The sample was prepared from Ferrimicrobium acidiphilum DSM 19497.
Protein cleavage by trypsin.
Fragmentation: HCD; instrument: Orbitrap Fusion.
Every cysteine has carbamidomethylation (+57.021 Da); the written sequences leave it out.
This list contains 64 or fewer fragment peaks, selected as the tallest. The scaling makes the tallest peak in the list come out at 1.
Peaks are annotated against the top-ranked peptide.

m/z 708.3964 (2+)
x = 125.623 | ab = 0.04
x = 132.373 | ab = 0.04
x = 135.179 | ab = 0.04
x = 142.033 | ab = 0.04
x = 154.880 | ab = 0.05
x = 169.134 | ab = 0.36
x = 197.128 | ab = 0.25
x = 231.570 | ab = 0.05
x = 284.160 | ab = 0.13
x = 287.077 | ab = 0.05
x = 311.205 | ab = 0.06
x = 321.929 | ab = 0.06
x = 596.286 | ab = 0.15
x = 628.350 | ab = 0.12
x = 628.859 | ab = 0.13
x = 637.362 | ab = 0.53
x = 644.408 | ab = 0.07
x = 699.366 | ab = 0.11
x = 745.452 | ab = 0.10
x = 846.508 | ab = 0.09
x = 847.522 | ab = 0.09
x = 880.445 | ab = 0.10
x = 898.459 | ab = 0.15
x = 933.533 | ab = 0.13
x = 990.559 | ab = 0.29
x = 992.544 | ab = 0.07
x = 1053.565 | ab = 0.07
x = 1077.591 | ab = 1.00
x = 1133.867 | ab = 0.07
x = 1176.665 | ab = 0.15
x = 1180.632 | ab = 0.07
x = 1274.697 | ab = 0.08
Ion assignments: 644.408 is y6, 745.452 is y7, 846.508 is y8, 933.533 is y9, 990.559 is y10, 1077.591 is y11, 1176.665 is y12, 637.362 is y13++, 628.350 is y13-H2O++, 169.134 is internal PV-CO, 197.128 is internal PV, 284.160 is internal PVS
Peptide: AAPVSGSTTTALIAR
Posterior probability: 99%
Also possible: nothing close
Modified residues: none
Calculated mass: 1414.7780 Da
Precursor mass error: +0.2 ppm
Intensity explained: 68%
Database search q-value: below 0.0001
Protein: Phosphomannomutase/phosphoglucomutase (algC, A0A0D8FVV0)
Protein positions: 251-265
Protein's organism: Ferrimicrobium acidiphilum
Precursor neutral mass: 1414.778 Da
Order not shown by the fragments: T10-R15